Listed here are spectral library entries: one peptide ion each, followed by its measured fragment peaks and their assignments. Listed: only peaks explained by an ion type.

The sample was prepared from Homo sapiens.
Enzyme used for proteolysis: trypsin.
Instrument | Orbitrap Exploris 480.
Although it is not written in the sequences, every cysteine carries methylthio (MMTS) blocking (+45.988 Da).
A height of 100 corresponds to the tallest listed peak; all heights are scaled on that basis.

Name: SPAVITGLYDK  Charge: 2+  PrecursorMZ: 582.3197
129.102	9	y1-H2O
136.074	95	imm. Y
141.102	8	internal PA-CO
157.097	45	a2
167.081	34	b2-H2O
169.097	16	internal PA
185.092	39	b2
238.118	8	b3-H2O
256.130	76	b3
262.139	12	y2
268.167	14	internal PAV
272.160	8	internal ITG
327.203	16	a4
355.198	20	b4
425.202	23	y3
435.222	5	internal TGLY
538.809	10	y10++
595.308	28	y5
696.355	66	y6
809.441	100	y7
908.505	57	y8
979.557	55	y9
Conf.: high, 99%

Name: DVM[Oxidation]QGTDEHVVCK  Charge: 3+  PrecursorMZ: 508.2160
101.070	5	imm. Q
110.071	7	imm. H
129.102	29	y1-H2O
147.113	13	y1
187.110	100	a2
215.102	16	b2
276.102	8	internal M[Oxidation]Q
296.109	20	y2
362.138	7	b3
371.674	4	y6-H2O++
380.677	5	y6++
395.178	17	y3
517.226	16	y9++
572.247	15	y10-H2O++
572.743	27	y10-NH3++
1033.437	21	y9
Conf.: high, 99%

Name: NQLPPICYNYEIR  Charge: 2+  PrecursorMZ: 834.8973
136.076	4	imm. Y
175.119	2	y1
226.084	13	b2-NH3
243.109	44	b2
288.204	5	y2
339.168	4	b3-NH3
608.779	11	y9++
657.305	67	y10++
1006.409	17	y7
1216.549	20	y9
1313.599	100	y10
Conf.: high, 99%

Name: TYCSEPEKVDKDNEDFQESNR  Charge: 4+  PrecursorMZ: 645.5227
120.081	12	imm. F
136.077	33	imm. Y
175.118	7	y1
217.082	4	internal SE
227.105	9	internal EP
237.119	100	a2
265.119	8	b2
355.199	8	internal PEK
376.193	10	y3
505.237	22	y4
616.269	9	y5-NH3
633.297	18	y5
650.629	17	y16+++
772.320	13	y19+++
780.365	31	y6
862.404	11	y14++
895.397	22	y7
966.437	21	y16-H2O++
975.444	31	y16++
1138.485	8	y9
Conf.: high, 99%

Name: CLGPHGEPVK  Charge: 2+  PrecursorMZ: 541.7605
130.086	54	y1-NH3
147.112	72	y1
235.094	100	a2
263.090	22	b2
333.682	31	y6++
343.229	25	y3
382.207	26	y7++
410.719	53	y8++
467.265	23	y9++
529.302	26	y5
666.361	26	y6
740.291	81	b7
746.388	21	y7-NH3
820.433	80	y8
936.407	25	b9
Conf.: high, 99%